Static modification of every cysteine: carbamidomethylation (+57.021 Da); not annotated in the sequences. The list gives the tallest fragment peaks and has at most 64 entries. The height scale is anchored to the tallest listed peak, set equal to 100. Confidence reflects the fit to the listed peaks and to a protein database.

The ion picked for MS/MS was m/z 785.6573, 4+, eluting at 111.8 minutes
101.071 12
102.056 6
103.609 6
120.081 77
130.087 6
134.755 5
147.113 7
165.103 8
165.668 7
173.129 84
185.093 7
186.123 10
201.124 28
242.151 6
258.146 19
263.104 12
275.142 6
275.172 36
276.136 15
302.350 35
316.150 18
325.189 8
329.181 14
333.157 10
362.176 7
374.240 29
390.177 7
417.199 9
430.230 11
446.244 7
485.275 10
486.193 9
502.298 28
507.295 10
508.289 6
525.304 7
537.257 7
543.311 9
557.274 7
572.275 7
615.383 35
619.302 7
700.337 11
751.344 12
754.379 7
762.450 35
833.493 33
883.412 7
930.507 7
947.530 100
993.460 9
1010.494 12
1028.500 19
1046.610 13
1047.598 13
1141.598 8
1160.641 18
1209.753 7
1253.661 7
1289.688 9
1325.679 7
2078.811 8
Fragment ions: y1 147.113; y3 275.172; y4 374.240; y5 502.298; y6 615.383; y7 762.450; y8 833.493; y9 947.530; y10 1046.610; y11 1160.641; b2 201.124; b3 258.146; b4 329.181; b5 430.230; b6 543.311; b10 1028.500; b11 1141.598; y1-NH3 130.087; y5-NH3 485.275; y9-NH3 930.507; b6-H2O 525.304; b8-NH3 754.379; b9-NH3 883.412; b10-H2O 1010.494; b13-H2O 1325.679; a2 173.129; QI internal 242.151; DF internal 263.104; FQ internal 276.136; TVD internal 316.150; NAF internal 333.157; FQN internal 390.177; TTVD internal 417.199; NNEQ internal 486.193; imm(Q) 101.071; imm(E) 102.056; imm(F) 120.081
Best match: SLGATLNNEQITTVDFFQNVNAFLQVGAK 0.99
Modifications: none
Elemental formula: C140H219N37O45
Mass error: +0.5 ppm
Share of listed intensity explained: 77%
Cleavages seen: 17 of 28
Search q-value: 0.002
Protein: Non-selective voltage-gated ion channel 1 (POR1, P04840)
Protein positions: 177-205

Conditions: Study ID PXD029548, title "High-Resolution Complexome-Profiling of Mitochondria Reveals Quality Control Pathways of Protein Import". Organism: Saccharomyces cerevisiae. Conditions of this sample: material: isolated mitochondria; extract: digitonin-solubilised protein complexes, blue native gel slice; fraction: gel slice 113. Cleavage enzyme: trypsin. MS used: Orbitrap Exploris 480.